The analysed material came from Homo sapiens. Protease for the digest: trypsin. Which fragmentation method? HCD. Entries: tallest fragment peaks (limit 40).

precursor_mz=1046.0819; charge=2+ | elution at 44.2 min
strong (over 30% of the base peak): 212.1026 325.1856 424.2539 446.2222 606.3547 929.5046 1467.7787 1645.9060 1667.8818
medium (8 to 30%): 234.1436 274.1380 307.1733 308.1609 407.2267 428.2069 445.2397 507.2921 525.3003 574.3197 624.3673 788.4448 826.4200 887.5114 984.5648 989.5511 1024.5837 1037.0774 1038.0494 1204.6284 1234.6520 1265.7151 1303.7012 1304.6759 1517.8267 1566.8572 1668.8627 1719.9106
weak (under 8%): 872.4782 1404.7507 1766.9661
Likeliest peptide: NPLVTVSDLQHVTLKPN(+0.98)SK 90%
PTMs: deamidation on N17
Mass error: +5.8 ppm
Source protein: Proline-rich protein 11 (PRR11, Q96HE9)
Precursor neutral mass: 2090.149 Da
Peak identities: 212.10 is b2, 234.14 is y2, 307.17 is b3-H2O, 308.16 is b3-NH3, 325.19 is b3, 407.23 is b4-NH3, 424.25 is b4, 428.21 is y4-H2O, 446.22 is y4, 507.29 is b5-H2O, 525.30 is b5, 574.32 is y5, 606.35 is b6-H2O, 624.37 is b6, 788.44 is y7, 826.42 is b8, 887.51 is y8, 929.50 is b17^2+, 1024.58 is y9, 1037.08 is precursor-H2O^2+, 1204.63 is b11, 1265.72 is y11, 1303.70 is b12, 1404.75 is b13, 1467.78 is y13, 1517.83 is b14, 1566.86 is y14, 1645.91 is b15, 1667.88 is y15, 1766.97 is y16